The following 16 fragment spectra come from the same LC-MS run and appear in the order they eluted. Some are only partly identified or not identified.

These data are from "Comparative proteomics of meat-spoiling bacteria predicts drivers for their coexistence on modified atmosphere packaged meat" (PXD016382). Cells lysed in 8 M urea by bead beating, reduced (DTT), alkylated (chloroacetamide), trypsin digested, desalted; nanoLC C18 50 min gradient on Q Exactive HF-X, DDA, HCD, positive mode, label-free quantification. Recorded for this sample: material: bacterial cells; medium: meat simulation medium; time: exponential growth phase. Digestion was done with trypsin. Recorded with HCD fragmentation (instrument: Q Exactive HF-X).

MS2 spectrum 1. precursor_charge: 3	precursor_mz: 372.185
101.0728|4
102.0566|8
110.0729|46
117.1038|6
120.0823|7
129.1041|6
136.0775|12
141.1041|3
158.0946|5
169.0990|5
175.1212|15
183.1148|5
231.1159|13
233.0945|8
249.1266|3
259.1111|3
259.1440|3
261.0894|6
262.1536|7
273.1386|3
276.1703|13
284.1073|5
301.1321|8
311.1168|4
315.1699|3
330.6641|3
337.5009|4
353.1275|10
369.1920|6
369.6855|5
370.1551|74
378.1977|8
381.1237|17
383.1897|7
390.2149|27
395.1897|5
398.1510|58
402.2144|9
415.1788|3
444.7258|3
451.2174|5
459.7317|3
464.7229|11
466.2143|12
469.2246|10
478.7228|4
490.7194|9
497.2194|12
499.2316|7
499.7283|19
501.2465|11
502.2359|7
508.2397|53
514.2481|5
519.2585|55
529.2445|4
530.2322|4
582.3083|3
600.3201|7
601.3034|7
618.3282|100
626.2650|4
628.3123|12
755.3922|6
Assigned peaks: y1 +R = 175.1212, y2 +T = 276.1703, y3 +N = 390.2149, y4 +E = 519.2585, y5 +V = 618.3282, y6 +H = 755.3922, y6 2+ = 378.1977, y7 2+ +Y = 459.7317, y8 2+ +N(-17.03) = 508.2397, b4 = 497.2194, y1-NH3 = 158.0946, y2-NH3 = 259.1440, y4-H2O = 501.2465, y4-NH3 = 502.2359, y5-H2O = 600.3201, y5-NH3 = 601.3034, y6-H2O 2+ = 369.1920, y6-NH3 2+ = 369.6855, y7-NH3 2+ = 451.2174, y8-H2O 2+ = 499.2316, y8-NH3 2+ = 499.7283, a2 = 169.0990, a4 = 469.2246, int(N(-17.03)Y-CO) = 233.0945, int(N(-17.03)Y) = 261.0894, int(YH-CO) = 273.1386, int(YH) = 301.1321, int(N(-17.03)YH) = 398.1510, int(YHVE) = 529.2445, Imm-E = 102.0566, Imm-H = 110.0729, Imm-Y = 136.0775
Candidate sequences:
#1 VN(-17.03)YHVENTR 0.70

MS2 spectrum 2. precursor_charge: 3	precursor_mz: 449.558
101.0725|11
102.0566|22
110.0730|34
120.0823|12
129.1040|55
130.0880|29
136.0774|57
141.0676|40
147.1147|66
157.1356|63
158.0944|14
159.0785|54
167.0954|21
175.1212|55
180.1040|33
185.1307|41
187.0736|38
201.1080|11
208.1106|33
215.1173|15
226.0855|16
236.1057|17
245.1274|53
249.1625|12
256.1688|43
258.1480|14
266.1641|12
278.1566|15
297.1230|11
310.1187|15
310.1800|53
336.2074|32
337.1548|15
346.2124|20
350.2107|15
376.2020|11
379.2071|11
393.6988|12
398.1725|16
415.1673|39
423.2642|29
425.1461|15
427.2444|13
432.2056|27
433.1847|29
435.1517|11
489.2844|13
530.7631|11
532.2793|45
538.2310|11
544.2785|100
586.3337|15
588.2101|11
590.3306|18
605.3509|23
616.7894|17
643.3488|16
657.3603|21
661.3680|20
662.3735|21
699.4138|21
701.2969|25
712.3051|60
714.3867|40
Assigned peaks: y1 +K = 147.1147, y3 +AQ = 346.2124, y5 +GE = 532.2793, y9 2+ = 530.7631, y11 2+ +DG = 616.7894, b5 = 538.2310, b6 +Y = 701.2969, y1-H2O = 129.1040, y1-NH3 = 130.0880, a3 = 258.1480, Imm-Q = 101.0725, Imm-E = 102.0566, Imm-H = 110.0730, Imm-Y = 136.0774
Candidate sequences:
#1 LDGHDYIGEAQK as its M+1 isotope 0.99
Modified residues: none
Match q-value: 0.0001
Source protein: Ribonuclease Z (rnz, A0A9Q3SW69)
Location: 193-204
Stretches of unproven order: D2-G3, H4-D5, G8-E9, A10-Q11

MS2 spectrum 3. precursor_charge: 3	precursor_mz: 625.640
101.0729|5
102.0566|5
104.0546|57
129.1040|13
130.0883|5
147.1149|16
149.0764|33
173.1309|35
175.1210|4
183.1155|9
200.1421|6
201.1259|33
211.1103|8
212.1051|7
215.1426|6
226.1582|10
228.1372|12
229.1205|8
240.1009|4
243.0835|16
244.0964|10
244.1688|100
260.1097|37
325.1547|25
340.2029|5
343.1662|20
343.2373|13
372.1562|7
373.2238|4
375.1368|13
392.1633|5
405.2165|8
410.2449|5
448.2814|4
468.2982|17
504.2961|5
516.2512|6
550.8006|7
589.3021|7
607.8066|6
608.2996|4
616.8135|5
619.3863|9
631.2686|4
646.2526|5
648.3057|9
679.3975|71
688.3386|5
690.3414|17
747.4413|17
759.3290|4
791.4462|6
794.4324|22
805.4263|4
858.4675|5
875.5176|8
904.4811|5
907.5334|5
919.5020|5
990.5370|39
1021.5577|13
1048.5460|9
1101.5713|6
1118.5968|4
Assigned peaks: y1 +R = 175.1210, y5 = 589.3021, y6 +T = 690.3414, y8 +TI = 904.4811, Imm-M = 104.0546
Candidate sequences:
#1 DNHM(+15.99)QTVQTITGDELR as its M+1 isotope 0.30

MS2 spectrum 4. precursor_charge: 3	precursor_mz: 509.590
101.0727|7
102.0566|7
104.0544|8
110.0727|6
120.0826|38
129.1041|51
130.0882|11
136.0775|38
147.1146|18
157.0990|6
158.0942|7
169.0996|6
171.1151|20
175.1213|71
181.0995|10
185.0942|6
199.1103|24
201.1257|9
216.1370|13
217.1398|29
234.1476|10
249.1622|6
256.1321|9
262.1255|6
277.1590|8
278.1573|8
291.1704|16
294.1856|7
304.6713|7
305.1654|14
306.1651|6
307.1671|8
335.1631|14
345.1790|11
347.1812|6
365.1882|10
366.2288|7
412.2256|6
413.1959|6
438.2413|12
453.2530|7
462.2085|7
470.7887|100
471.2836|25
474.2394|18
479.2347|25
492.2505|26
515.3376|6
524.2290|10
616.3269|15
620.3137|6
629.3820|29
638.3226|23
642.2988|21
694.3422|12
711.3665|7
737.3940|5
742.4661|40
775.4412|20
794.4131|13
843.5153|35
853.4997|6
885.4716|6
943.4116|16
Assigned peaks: y1 +K = 147.1146, y2 +M = 278.1573, y3 +S = 365.1882, y4 +N = 479.2347, y5 +Y = 642.2988, y8 +N(-17.03)FG = 943.4116, b2 +SK = 216.1370, y1-H2O = 129.1041, y1-NH3 = 130.0882, y3-H2O = 347.1812, y4-NH3 = 462.2085, b2-NH3 = 199.1103, b5-H2O = 453.2530, int(SPA) = 256.1321, Imm-M = 104.0544, Imm-F = 120.0826, Imm-Y = 136.0775
Candidate sequences:
#1 SKSPALN(-17.03)FGYNSMK 0.70

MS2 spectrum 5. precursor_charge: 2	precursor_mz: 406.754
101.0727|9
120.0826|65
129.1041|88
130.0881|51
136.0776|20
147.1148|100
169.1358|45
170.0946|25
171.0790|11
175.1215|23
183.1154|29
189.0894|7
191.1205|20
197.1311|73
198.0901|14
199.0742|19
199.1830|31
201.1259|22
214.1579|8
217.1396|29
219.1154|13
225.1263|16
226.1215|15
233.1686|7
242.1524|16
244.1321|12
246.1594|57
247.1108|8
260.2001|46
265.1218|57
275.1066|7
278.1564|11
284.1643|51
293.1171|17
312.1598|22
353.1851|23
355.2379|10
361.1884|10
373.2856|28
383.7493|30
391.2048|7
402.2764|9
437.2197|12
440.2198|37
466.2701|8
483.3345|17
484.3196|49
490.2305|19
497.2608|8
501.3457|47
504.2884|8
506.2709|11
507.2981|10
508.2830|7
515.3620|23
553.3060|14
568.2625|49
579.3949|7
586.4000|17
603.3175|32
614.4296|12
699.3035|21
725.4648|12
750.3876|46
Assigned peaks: y1 +K = 147.1148, y2 +L = 260.2001, y3 +I = 373.2856, y4 +Q = 501.3457, y5 +L = 614.4296, b2 +D(-18.01)T = 199.0742, b3 +L = 312.1598, b4 +Q = 440.2198, b5 +I = 553.3060, y1-H2O = 129.1041, y1-NH3 = 130.0881, y4-H2O = 483.3345, y4-NH3 = 484.3196, a2 = 171.0790, a3 = 284.1643, int(LQI) = 355.2379, Imm-Q = 101.0727
Candidate sequences:
#1 D(-18.01)TLQILK 0.45
#2 DT(-18.01)LQILK 0.45

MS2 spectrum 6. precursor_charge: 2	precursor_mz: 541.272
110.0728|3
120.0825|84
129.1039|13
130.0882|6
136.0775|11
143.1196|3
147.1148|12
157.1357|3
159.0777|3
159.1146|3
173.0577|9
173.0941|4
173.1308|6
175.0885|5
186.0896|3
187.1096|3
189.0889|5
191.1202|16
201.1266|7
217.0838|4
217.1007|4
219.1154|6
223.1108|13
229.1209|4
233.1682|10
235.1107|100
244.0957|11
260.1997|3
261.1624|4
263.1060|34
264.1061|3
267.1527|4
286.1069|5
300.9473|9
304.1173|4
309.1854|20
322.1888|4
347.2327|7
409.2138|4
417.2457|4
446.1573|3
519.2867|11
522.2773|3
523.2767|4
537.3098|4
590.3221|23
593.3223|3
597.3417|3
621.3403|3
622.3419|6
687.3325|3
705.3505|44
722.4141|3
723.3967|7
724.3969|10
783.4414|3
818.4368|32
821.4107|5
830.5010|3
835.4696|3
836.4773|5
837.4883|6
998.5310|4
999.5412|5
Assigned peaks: y1 +K = 147.1148, y2 +I = 260.1997, y3 +S = 347.2327, y5 +GD = 519.2867, y6 +A = 590.3221, y7 +D = 705.3505, y8 +L = 818.4368, b2 +DF = 263.1060, y1-H2O = 129.1039, y1-NH3 = 130.0882, a2 = 235.1107, int(GD) = 173.0577, int(SI-CO) = 173.1308, int(SI) = 201.1266, int(LD) = 229.1209, int(FL-CO) = 233.1682, int(DAG) = 244.0957, int(FL) = 261.1624, Imm-F = 120.0825
Candidate sequences:
#1 DFLDAGDSIK as its M+1 isotope 0.99
Modified residues: none
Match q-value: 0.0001
Stretches of unproven order: D1-F2, G6-D7

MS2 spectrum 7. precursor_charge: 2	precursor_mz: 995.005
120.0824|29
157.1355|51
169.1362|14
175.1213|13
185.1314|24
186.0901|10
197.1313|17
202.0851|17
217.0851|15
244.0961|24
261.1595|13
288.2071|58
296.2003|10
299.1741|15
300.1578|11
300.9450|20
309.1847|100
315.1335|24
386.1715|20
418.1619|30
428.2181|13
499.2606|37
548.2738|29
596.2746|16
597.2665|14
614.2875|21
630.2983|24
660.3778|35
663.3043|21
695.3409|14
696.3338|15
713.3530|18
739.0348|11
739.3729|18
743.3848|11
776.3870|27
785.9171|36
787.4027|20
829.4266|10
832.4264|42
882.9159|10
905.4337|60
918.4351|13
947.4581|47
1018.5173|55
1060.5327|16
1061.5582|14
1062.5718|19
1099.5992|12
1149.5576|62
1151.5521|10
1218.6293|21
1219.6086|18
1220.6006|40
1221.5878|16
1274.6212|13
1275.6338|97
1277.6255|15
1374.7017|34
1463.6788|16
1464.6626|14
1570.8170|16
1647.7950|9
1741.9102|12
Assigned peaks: y1 +R = 175.1213, y2 +L = 288.2071, y6 = 660.3778, y8 +GN(+0.98) = 832.4264, b2 +SE = 217.0851, b4 +NS = 418.1619, b6 +PV = 614.2875, b7 +V = 713.3530, b6-H2O = 596.2746, b6-NH3 = 597.2665, b7-H2O = 695.3409, b7-NH3 = 696.3338
Candidate sequences:
#1 SENSPVVGGTINGN(+0.98)GSLDLR as its M+2 isotope 0.75

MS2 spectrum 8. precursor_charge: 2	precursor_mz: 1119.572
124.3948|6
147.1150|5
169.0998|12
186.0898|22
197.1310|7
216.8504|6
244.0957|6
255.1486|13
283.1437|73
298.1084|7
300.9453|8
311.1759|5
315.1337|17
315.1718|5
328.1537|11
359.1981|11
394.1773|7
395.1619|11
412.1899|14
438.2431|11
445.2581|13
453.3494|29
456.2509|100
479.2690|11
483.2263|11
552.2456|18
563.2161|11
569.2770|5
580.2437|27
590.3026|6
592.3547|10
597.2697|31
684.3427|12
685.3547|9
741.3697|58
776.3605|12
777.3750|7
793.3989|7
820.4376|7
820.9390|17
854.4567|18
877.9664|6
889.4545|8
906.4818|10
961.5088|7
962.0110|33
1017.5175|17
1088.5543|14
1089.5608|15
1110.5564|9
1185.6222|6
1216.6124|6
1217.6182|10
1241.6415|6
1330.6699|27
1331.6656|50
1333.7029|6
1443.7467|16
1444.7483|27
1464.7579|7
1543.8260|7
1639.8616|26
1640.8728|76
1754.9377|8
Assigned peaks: y1 +K = 147.1150, y3 +PD = 359.1981, y4 +P = 456.2509, y6 +PM = 684.3427, y7 +G = 741.3697, y8 +I = 854.4567, y9 +Y = 1017.5175, y10 +A = 1088.5543, y11 +Q = 1216.6124, y12 +N = 1330.6699, y13 +I = 1443.7467, y15 +PV = 1639.8616, y15 2+ = 820.4376, y18 2+ +PAN = 961.5088, b2 +AN = 186.0898, b3 +E = 315.1337, b4 +P = 412.1899, b5 +A = 483.2263, b6 +N = 597.2697, b8 +PV = 793.3989, b9 +I = 906.4818, y4-H2O = 438.2431, y5-H2O = 569.2770, b3-NH3 = 298.1084, b4-H2O = 394.1773, b4-NH3 = 395.1619, b6-NH3 = 580.2437, b8-NH3 = 776.3605, b9-NH3 = 889.4545, int(PA) = 169.0998, int(PV) = 197.1310, int(NE) = 244.0957, int(PAN) = 283.1437, int(NPV) = 311.1759, int(PANPV) = 479.2690, int(PANPVI) = 592.3547, y15 2+ iso1 = 820.9390, y18 2+ iso1 = 962.0110, y10 iso1 = 1089.5608, y11 iso1 = 1217.6182, y12 iso1 = 1331.6656, y13 iso1 = 1444.7483, y15 iso1 = 1640.8728
Candidate sequences:
#1 ANEPANPVINQAYIGPMPPDK as its M+2 isotope 0.90
#2 ANEPANPVIN(+0.98)QAYIGPMPPDK as its M+1 isotope 0.05
Modified residues: none
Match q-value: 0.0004
Source protein: Phospholipid-binding protein (C122C_1042, A0A9Q3XT96)
Location: 102-122
Stretches of unproven order: A1-N2, P7-V8, P16-M17, P19-D20

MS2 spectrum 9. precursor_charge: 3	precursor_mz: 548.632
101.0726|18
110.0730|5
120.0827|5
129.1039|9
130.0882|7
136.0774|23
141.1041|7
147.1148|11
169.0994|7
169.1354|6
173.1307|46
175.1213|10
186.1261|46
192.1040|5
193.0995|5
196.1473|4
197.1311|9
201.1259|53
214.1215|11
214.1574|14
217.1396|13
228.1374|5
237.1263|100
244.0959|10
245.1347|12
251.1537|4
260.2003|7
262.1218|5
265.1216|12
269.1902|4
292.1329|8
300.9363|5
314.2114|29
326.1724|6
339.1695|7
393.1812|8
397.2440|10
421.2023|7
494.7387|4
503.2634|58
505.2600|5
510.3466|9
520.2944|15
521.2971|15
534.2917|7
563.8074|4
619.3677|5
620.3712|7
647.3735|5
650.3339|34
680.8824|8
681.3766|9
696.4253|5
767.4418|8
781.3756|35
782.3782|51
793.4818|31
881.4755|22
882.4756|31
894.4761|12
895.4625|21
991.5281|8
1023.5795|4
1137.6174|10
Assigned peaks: y1 +K = 147.1148, y2 +L = 260.2003, y4 +HI = 510.3466, y5 +W = 696.4253, y6 +P = 793.4818, y6 2+ = 397.2440, y8 +ET = 1023.5795, y9 +N = 1137.6174, b2 +TY = 265.1216, b3 +Q = 393.1812, y1-H2O = 129.1039, y1-NH3 = 130.0882, y11-H2O 2+ = 680.8824, y11-NH3 2+ = 681.3766, a2 = 237.1263, int(PWH) = 421.2023, int(PWHI) = 534.2917, int(PWHIL) = 647.3735, Imm-Q = 101.0726, Imm-H = 110.0730, Imm-Y = 136.0774
Candidate sequences:
#1 TYQINETPWHILK as its M+1 isotope 0.99
Modified residues: none
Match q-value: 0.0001
Stretches of unproven order: T1-Y2, E6-T7, H10-I11

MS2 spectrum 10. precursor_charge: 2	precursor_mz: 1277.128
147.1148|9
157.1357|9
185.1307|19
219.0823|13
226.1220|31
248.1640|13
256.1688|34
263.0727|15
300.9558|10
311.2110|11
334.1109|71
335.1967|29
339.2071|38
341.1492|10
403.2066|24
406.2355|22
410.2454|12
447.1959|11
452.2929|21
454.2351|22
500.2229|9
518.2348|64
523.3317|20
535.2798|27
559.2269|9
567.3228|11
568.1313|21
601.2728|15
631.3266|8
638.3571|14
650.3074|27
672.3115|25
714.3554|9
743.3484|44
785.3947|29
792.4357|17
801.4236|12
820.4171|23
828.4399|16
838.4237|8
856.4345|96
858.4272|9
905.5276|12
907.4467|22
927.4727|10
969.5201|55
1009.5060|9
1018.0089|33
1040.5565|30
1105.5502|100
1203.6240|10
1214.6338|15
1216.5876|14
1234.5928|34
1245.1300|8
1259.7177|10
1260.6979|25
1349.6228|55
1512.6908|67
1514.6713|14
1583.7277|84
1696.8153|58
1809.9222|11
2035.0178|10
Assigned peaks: y1 +K = 147.1148, y2 +T = 248.1640, y3 +S = 335.1967, y4 +A = 406.2355, y5 +E = 535.2798, y6 +D = 650.3074, y8 +GL = 820.4171, y9 +S = 907.4467, y11 +PT = 1105.5502, y12 +E = 1234.5928, y13 +D = 1349.6228, y14 +Y = 1512.6908, y15 +A = 1583.7277, y16 +L = 1696.8153, y19 +PQI = 2035.0178, y19 2+ = 1018.0089, b2 +AL = 185.1307, b3 +A = 256.1688, b4 +M(+15.99) = 403.2066, b5 +D = 518.2348, b7 +PQ = 743.3484, b8 +I = 856.4345, b9 +L = 969.5201, b10 +A = 1040.5565, b11 +Y = 1203.6240, y12-H2O = 1216.5876, y19-NH3 2+ = 1009.5060, b4-CH4SO = 339.2071, b5-CH4SO = 454.2351, b5-H2O = 500.2229, b8-CH4SO = 792.4357, b8-H2O = 838.4237, a2 = 157.1357, a8 = 828.4399, int(AM(+15.99)) = 219.0823, int(PQ) = 226.1220, int(M(+15.99)D) = 263.0727, int(AM(+15.99)D) = 334.1109, int(DPQ) = 341.1492, int(LAM(+15.99)D) = 447.1959, int(PQIL) = 452.2929, int(PQILA) = 523.3317
Candidate sequences:
#1 ALAM(+15.99)DPQILAYDEPTSGLDEASTK as its M+1 isotope 0.99
Modified residues: oxidation on M4
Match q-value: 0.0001
Stretches of unproven order: A1-L2, P6-Q7, P14-T15, G17-L18

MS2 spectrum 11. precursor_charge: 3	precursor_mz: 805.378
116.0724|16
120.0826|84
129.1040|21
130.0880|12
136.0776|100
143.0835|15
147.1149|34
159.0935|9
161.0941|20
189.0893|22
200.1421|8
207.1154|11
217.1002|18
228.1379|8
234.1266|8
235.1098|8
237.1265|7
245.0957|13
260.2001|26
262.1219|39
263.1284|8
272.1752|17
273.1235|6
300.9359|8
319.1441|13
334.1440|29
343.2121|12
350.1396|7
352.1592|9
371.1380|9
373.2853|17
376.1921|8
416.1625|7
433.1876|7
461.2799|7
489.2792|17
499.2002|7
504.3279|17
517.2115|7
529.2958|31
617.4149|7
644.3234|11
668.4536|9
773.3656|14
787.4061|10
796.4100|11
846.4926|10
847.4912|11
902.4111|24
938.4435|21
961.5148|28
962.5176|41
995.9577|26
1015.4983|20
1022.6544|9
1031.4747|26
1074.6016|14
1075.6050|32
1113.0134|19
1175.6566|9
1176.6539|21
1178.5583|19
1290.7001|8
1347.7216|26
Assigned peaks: y2 +PR = 272.1752, y3 +A = 343.2121, y4 +W = 529.2958, y5 +D = 644.3234, y6 +E = 773.3656, y7 +E = 902.4111, y8 +L = 1015.4983, y9 +Y = 1178.5583, y15 2+ = 938.4435, y16 2+ +D = 995.9577, y17 2+ +A = 1031.4747, y18 2+ +Y = 1113.0134, b2 +ST = 189.0893, b3-H2O = 334.1440, a2 = 161.0941, int(YA-CO) = 207.1154, int(YA) = 235.1098, int(YAD) = 350.1396, Imm-F = 120.0826, Imm-Y = 136.0776, Imm-W = 159.0935
Candidate sequences:
#1 STYADGSYFDKYLEEDWAPR as its M+1 isotope 0.90
Modified residues: none
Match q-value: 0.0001
Source protein: Ribonucleoside-diphosphate reductase (nrdE, A0A9Q3XV17)
Location: 522-541
Stretches of unproven order: S1-T2, G6-K11, P19-R20

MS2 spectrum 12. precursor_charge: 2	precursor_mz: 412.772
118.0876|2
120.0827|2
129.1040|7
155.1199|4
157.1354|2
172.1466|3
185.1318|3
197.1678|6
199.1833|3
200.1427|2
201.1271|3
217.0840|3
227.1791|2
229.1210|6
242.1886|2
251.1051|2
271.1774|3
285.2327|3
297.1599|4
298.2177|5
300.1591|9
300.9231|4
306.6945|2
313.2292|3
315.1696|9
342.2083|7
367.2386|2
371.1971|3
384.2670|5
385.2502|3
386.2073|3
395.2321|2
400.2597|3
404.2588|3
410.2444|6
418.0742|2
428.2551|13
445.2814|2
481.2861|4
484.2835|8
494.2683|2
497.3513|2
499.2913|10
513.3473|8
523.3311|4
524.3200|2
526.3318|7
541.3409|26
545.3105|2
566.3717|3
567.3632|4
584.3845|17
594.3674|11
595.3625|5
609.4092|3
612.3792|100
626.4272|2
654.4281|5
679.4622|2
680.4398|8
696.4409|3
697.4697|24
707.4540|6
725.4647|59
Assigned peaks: nothing assigned
Candidate sequences: no peptide assigned

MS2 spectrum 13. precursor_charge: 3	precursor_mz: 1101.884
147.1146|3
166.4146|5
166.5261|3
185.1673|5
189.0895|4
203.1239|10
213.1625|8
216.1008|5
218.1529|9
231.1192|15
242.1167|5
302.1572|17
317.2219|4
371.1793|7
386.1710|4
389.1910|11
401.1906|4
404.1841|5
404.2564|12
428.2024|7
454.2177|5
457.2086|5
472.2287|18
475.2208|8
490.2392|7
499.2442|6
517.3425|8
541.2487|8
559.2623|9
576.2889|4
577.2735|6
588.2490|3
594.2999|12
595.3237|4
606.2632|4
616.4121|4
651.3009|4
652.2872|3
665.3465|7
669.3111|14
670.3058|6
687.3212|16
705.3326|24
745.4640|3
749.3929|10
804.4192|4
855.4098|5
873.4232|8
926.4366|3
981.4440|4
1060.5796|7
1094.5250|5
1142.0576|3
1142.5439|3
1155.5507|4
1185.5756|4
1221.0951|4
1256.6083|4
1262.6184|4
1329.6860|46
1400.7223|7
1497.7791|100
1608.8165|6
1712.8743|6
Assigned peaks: y1 +K = 147.1146, y8 = 855.4098, y8 2+ = 428.2024, y11 +AQT = 1155.5507, y22 2+ = 1142.0576, y23 2+ +S = 1185.5756, y24 2+ +A = 1221.0951, y25 2+ +A = 1256.6083, b2 +VI = 213.1625, y17-NH3 2+ = 926.4366, a2 = 185.1673
Candidate sequences:
#1 VIVSTYQAASGAGQTAWDELVAQTEAHNAGEK as its M+1 isotope 0.60

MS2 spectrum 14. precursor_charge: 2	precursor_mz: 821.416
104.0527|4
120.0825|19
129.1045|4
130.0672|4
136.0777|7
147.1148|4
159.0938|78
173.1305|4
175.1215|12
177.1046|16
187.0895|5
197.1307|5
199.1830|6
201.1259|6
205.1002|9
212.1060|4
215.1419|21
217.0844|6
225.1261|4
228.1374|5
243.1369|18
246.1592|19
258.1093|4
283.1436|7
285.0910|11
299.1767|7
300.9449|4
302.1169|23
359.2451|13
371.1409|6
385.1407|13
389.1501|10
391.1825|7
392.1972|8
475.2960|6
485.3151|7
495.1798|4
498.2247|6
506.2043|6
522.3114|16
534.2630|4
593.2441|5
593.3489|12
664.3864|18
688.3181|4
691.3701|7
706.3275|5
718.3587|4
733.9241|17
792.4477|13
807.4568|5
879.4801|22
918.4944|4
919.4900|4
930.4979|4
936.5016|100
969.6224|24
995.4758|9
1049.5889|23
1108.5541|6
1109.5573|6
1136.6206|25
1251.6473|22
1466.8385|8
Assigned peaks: y1 +R = 175.1215, y2 +A = 246.1592, y3 +I = 359.2451, y4 +Y = 522.3114, y5 +A = 593.3489, y6 +A = 664.3864, y7 +Q = 792.4477, y8 +S = 879.4801, y9 +G = 936.5016, y10 +L = 1049.5889, y11 +S = 1136.6206, y12 +D = 1251.6473, b2 +GF = 205.1002, b3 +W = 391.1825, b5 +DS = 593.2441, b6 +L = 706.3275, y9-H2O = 918.4944, b2-H2O = 187.0895, b6-H2O = 688.3181, a2 = 177.1046, int(SL-CO) = 173.1305, int(SL) = 201.1259, int(WD) = 302.1169, int(WDS-H2O) = 371.1409, int(WDS) = 389.1501, Imm-F = 120.0825, Imm-Y = 136.0777, Imm-W = 159.0938, y9-H2O iso1 = 919.4900
Candidate sequences:
#1 GFWDSLGSQAAYIAR 0.99
Modified residues: none
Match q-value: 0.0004
Stretches of unproven order: G1-F2

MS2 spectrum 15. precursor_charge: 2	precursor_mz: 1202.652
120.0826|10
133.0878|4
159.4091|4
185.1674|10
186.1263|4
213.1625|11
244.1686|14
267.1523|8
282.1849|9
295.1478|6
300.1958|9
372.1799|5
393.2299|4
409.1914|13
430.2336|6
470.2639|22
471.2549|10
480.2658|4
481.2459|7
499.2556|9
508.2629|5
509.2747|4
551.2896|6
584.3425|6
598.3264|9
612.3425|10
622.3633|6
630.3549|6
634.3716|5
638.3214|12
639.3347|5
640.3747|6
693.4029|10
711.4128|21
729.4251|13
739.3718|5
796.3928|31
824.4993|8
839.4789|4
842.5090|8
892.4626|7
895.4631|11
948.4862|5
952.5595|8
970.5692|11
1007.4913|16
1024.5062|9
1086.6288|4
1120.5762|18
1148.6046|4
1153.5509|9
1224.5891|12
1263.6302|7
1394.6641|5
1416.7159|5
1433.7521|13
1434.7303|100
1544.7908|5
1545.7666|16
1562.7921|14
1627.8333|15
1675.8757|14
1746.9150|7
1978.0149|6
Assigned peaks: y4 = 551.2896, y5 +S = 638.3214, y6 +T = 739.3718, y7 +G = 796.3928, y8 +V = 895.4631, y9 +Q(+0.98) = 1024.5062, y10 +E = 1153.5509, y11 +A = 1224.5891, y13 +PL = 1434.7303, y14 +Q = 1562.7921, y15 +L = 1675.8757, y16 +A = 1746.9150, b2 +VL = 213.1625, b3 +S = 300.1958, b8 = 729.4251, b9 +L = 842.5090, b10 +Q = 970.5692, y13-H2O = 1416.7159, y14-H2O = 1544.7908, y14-NH3 = 1545.7666, b3-H2O = 282.1849, b7-H2O = 640.3747, b8-H2O = 711.4128, b9-H2O = 824.4993, b10-H2O = 952.5595, a2 = 185.1674, Imm-F = 120.0826
Candidate sequences:
#1 VLSLGSTALQPLAEQ(+0.98)VGTSFQEK 0.99
Modified residues: deamidation on Q15
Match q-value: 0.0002
Stretches of unproven order: V1-L2, L4-T7, P11-L12, F20-K23

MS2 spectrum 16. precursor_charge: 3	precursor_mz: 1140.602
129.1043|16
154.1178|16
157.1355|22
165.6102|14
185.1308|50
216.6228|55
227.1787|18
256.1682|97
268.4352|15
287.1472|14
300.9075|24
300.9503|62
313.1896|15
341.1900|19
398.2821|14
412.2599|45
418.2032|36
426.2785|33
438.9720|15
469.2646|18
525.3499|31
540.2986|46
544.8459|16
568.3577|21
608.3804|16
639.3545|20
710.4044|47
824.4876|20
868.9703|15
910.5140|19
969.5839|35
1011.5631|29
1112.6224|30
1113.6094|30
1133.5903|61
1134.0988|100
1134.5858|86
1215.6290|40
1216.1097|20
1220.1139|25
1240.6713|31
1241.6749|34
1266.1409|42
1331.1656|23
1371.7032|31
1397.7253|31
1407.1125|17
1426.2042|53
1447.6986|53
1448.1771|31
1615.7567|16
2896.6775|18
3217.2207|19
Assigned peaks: y3 +HGK = 341.1900, y5 +GA = 469.2646, y6 +A = 540.2986, y7 +V = 639.3545, y8 +A = 710.4044, y10 +SI = 910.5140, y11 +T = 1011.5631, y12 +T = 1112.6224, y13 +Q = 1240.6713, y14 +M = 1371.7032, y22 2+ = 1133.5903, y25 2+ +MTY = 1331.1656, b2 +AL = 185.1308, b3 +A = 256.1682, b5 +LG = 426.2785, b6 +V = 525.3499, y1-H2O = 129.1043, b7-H2O = 608.3804, b11-H2O = 1134.5858, a2 = 157.1355, a5 = 398.2821, y22 2+ iso1 = 1134.0988, y13 iso1 = 1241.6749
Candidate sequences:
#1 ALALGVTMMTYPEAVQEQIMQTTSIAVAGAHGK as its M+2 isotope 0.35
#2 ALALGVTMMTYPEAVQEQ(+0.98)IMQTTSIAVAGAHGK as its M+1 isotope 0.25
#3 ALALGVTMMTYPEAVQ(+0.98)EQIMQTTSIAVAGAHGK as its M+1 isotope 0.25
Source protein: UDP-N-acetylmuramate--L-alanine ligase (murC, A0ABM9V1Q2)
Location: 83-115